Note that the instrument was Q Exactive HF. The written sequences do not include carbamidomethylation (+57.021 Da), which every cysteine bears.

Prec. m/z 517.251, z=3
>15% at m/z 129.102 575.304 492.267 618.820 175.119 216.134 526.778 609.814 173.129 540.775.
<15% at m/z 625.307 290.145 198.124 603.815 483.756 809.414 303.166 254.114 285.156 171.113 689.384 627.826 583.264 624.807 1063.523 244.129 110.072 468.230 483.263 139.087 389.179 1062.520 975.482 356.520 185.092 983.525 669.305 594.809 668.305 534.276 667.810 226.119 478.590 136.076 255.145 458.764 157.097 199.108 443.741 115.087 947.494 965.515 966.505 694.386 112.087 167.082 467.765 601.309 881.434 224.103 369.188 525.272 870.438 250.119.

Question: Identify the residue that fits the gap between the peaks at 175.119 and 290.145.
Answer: A difference of 115.026 is observed; it matches aspartate (D), residue mass 115.027.

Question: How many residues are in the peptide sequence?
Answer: Length: 13 residues.

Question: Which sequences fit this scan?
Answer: SKSPS(ph)PPRLTEDR - 99%

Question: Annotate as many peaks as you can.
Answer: 112.087 immonium R-NH3 | 157.097 SP-CO internal | 167.082 SP-H2O internal | 175.119 y1 | 185.092 SP internal | 198.124 b2-H2O | 199.108 b2-NH3 | 216.134 b2 | 285.156 b3-H2O | 290.145 y2 | 303.166 b3 | 443.741 y7²⁺ | 483.263 y8-H2O²⁺ | 483.756 y8-NH3²⁺ | 492.267 y8²⁺ | 526.778 y9-H3PO4²⁺ | 575.304 y10-H3PO4²⁺ | 618.820 y11-H3PO4²⁺ | 667.810 y11²⁺ | 668.305 y11²⁺ isotope | 694.386 PPRLTE internal | 965.515 y8-H2O | 966.505 y8-NH3 | 983.525 y8